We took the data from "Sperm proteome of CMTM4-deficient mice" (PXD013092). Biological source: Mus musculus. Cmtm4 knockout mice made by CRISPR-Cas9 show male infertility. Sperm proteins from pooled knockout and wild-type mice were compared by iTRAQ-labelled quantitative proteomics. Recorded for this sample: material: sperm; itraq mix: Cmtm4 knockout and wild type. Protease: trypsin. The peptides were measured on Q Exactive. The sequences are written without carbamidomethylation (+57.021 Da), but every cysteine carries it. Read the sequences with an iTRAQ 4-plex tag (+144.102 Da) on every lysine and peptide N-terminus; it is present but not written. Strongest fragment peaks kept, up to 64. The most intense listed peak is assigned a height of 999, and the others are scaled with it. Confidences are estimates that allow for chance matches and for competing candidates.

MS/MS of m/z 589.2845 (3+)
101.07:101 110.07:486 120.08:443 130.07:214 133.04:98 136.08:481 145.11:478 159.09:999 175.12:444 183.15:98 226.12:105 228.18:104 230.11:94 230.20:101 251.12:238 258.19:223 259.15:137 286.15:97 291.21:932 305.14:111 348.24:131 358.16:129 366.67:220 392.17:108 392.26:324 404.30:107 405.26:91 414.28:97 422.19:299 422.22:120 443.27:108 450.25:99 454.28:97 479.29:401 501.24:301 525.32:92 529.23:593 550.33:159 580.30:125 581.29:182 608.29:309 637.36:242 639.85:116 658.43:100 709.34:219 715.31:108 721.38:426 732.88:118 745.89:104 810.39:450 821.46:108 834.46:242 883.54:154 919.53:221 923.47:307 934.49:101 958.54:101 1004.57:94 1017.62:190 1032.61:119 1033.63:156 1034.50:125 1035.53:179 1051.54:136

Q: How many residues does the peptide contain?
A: The peptide is 12 residues long.

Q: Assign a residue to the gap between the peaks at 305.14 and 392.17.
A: Gap: 87.03 | Match: serine (S) | Residue mass: 87.03

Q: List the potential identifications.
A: CSHWQLTQMFQR
Assignment confidence: 99%

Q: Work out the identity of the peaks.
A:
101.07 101 immonium Q
110.07 486 immonium H
120.08 443 immonium F
130.07 214 unknown
133.04 98 immonium C(cam)
136.08 481 unknown
145.11 478 whole tag
159.09 999 immonium W
175.12 444 y1
183.15 98 unknown
226.12 105 unknown
228.18 104 unknown
230.11 94 unknown
230.20 101 unknown
251.12 238 unknown
258.19 223 unknown
259.15 137 unknown
286.15 97 y2-NH3
291.21 932 unknown
305.14 111 b1
348.24 131 unknown
358.16 129 b4 2+
366.67 220 unknown
392.17 108 b2
392.26 324 unknown
404.30 107 unknown
405.26 91 unknown
414.28 97 unknown
422.19 299 b5 2+
422.22 120 unknown
443.27 108 unknown
450.25 99 y3
454.28 97 unknown
479.29 401 unknown
501.24 301 a3
525.32 92 unknown
529.23 593 b3
550.33 159 unknown
580.30 125 unknown
581.29 182 y4
608.29 309 unknown
637.36 242 unknown
639.85 116 unknown
658.43 100 unknown
709.34 219 y5
715.31 108 b4
721.38 426 unknown
732.88 118 unknown
745.89 104 unknown
810.39 450 y6
821.46 108 unknown
834.46 242 unknown
883.54 154 unknown
919.53 221 unknown
923.47 307 y7
934.49 101 unknown
958.54 101 unknown
1004.57 94 unknown
1017.62 190 unknown
1032.61 119 unknown
1033.63 156 unknown
1034.50 125 y8-NH3
1035.53 179 unknown
1051.54 136 y8

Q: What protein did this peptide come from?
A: Mitochondrial chaperone BCS1 (Bcs1l, Q9CZP5), residues 356 to 367.

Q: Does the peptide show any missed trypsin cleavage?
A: No, none.

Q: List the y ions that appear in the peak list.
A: y1, y3, y4, y5, y6, y7 and y8.

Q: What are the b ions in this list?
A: b1, b2, b3, b4 and b5.